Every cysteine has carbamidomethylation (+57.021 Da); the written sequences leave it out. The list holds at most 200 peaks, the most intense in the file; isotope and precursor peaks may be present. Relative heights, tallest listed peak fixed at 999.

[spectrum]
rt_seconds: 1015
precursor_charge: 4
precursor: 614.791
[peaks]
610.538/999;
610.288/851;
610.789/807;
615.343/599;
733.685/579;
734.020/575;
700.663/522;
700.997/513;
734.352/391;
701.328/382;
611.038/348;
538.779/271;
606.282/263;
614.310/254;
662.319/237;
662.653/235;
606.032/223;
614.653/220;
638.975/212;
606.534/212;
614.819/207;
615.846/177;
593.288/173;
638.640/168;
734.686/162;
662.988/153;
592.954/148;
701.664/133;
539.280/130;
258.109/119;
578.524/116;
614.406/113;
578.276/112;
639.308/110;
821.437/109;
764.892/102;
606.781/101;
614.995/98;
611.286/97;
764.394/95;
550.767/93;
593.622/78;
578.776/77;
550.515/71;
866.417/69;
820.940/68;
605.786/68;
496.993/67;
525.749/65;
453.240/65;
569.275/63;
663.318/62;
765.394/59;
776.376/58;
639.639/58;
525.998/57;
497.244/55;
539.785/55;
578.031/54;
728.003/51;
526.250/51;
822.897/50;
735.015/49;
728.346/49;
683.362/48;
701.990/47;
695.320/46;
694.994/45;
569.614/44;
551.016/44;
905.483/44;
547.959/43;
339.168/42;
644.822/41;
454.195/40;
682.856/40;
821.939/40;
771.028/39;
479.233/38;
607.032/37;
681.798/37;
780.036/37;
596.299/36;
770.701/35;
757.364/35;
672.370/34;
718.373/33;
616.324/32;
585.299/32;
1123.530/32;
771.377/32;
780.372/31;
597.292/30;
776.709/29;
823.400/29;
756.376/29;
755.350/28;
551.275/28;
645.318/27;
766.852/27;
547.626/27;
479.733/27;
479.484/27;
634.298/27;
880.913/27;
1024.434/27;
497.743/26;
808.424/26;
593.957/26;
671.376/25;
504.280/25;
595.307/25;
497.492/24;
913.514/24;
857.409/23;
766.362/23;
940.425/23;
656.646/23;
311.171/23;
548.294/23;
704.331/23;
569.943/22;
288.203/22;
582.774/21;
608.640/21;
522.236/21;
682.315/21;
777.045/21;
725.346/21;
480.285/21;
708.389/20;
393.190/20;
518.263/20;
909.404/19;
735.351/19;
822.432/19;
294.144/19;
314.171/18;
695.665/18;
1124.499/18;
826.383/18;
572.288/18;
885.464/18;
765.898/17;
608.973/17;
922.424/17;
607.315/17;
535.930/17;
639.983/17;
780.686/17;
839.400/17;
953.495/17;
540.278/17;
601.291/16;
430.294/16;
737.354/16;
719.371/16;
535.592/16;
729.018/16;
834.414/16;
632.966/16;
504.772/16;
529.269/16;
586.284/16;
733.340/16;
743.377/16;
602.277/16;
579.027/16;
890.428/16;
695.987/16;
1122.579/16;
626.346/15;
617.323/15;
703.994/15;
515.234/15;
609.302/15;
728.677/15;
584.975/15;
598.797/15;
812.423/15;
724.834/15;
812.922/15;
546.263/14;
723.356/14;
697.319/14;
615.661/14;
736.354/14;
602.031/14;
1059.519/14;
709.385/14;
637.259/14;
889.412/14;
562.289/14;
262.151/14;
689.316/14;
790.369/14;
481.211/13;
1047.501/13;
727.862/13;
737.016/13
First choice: EQVDAHATRCPDVAIRDEMSR
Estimated probability: 99%
Other contenders: -
Modified residues: only the fixed ones | Elemental formula: C98H162N34O36S2 | Explained intensity: 60% | Cleavages seen: 16 of 20 | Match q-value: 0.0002 | Protein: Chorismate synthase (aroC, Q1D6K7) | Protein positions: 174-194 | Observed mass: 2455.135 Da
Matched peaks: b2 at 258.109, y2 at 262.151, b3-H2O at 339.168, y3 at 393.190, b4-H2O at 454.195, y4 at 522.236, y18 4+ at 525.749, y18 4+ 13C at 525.998, y18 4+ 13C2 at 526.250, y13 3+ at 535.592, y13 3+ 13C at 535.930, y9 2+ at 538.779, y9 2+ 13C at 539.280, y9 2+ 13C2 at 539.785, y19 4+ at 550.515, y19 4+ 13C at 550.767, y19 4+ 13C2 at 551.016, y14 3+ at 569.275, y14 3+ 13C at 569.614, y14 3+ 13C2 at 569.943, y15 3+ at 592.954, y15 3+ 13C at 593.288, y15 3+ 13C2 at 593.622, y15 3+ 13C3 at 593.957, y10 2+ at 596.299, precursor-H2O 4+ at 610.288, precursor-NH3 4+ at 610.538, precursor-NH3 4+ 13C at 610.789, precursor-NH3 4+ 13C2 at 611.038, precursor-NH3 4+ 13C3 at 611.286, y5 at 637.259, y16 3+ at 638.640, y16 3+ 13C at 638.975, y16 3+ 13C2 at 639.308, y16 3+ 13C3 at 639.639, y11 2+ at 644.822, y17 3+ at 662.319, y17 3+ 13C at 662.653, y17 3+ 13C2 at 662.988, y17 3+ 13C3 at 663.318, b12-H2O 2+ at 681.798, y18 3+ at 700.663, y18 3+ 13C at 700.997, y18 3+ 13C2 at 701.328, y18 3+ 13C3 at 701.664, y12 2+ at 724.834, y19 3+ at 733.685, y19 3+ 13C at 734.020, y19 3+ 13C2 at 734.352, y19 3+ 13C3 at 734.686, b14-H2O 2+ at 766.852, y20 3+ at 776.376, y20 3+ 13C at 776.709, y20 3+ 13C2 at 777.045, y7-NH3 at 889.412, y9-NH3 at 1059.519

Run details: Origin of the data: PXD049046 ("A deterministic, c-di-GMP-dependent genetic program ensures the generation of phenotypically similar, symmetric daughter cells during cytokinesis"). The sample under study is from Myxococcus xanthus. Sample details: material: cells; treatment: biotin 100 µM and cephalexin 35 µg/ml; time: 4 h; medium: 1% CTT liquid medium; extract: streptavidin enrichment of biotinylated proteins, on-bead tryptic digest. Proteins were cut into peptides with trypsin. Instrument: Orbitrap Exploris 480; fragmentation: HCD.